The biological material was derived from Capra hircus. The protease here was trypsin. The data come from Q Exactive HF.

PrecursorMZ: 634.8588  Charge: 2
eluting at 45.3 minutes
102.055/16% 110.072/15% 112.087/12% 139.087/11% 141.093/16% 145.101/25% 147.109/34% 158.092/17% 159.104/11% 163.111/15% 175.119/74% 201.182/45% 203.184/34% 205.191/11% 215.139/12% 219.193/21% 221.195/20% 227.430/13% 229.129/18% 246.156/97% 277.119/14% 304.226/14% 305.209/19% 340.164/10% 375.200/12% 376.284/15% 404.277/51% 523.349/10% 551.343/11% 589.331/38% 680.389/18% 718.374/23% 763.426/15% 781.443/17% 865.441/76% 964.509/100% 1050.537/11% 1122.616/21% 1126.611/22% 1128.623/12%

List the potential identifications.
[+304.2054]-VFETLEAR
Probability: 99%

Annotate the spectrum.
y(2) 246.156, y(7) 865.441, y(1) 175.119, b(1) 404.277, y(5) 589.331, y(6) 718.374, y(2)-NH3 229.129, b(3) 680.389, y(1)-NH3 158.092, b(4) 781.443, E immonium 102.055, b(4)-H2O 763.426, a(1) 376.284, FE internal 277.119, y(3) 375.200, R-NH3 immonium 112.087, TL internal 215.139, b(2) 551.343, a(2) 523.349

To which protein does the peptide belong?
Nuclear factor NF-kappa-B p105 subunit (NFKB1, A0A452DXI6), residues 152 to 159; it is shared, with other genes numbering 1.

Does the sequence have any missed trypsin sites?
No missed cleavages.

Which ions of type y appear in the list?
y1, y2, y3, y5, y6 and y7.

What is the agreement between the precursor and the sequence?
Expected m/z 634.8612; deviation -3.8 ppm.